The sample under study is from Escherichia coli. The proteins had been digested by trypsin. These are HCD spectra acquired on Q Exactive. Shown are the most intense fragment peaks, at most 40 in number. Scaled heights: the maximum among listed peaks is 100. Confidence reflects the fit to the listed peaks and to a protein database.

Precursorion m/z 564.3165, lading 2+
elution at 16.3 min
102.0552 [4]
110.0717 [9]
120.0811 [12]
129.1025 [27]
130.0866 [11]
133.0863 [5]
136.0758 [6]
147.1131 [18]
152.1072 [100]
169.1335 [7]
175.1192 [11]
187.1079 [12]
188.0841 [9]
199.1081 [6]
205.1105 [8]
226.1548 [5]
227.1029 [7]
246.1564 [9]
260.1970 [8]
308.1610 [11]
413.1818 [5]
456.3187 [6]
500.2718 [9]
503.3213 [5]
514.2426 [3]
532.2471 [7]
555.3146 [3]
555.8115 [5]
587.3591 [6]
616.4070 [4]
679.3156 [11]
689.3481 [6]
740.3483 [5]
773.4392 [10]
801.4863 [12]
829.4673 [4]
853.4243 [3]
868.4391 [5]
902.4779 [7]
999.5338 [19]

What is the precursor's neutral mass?
Neutral mass = 2 × (m/z − 1.00728) = 1126.618 Da.

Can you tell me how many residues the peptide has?
8 residues.

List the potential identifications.
KPEWMK[Crotonyl]IK (confidence 99%)

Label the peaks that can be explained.
147.1131 y1 | 260.1970 y2 | 456.3187 y3 | 587.3591 y4 | 773.4392 y5 | 902.4779 y6 | 999.5338 y7 | 500.2718 y7^2+ | 226.1548 b2 | 868.4391 b6 | 129.1025 y1-H2O | 130.0866 y1-NH3 | 555.3146 p-H2O^2+ | 413.1818 PEW internal | 740.3483 PEWMK[Crotonyl] internal | 853.4243 PEWMK[Crotonyl]I internal | 102.0552 E immonium | 555.8115 p-H2O^2+ iso1

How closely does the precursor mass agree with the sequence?
Calculated m/z: 564.3177; error: -2.2 ppm.

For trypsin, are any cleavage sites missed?
Missed sites: 0.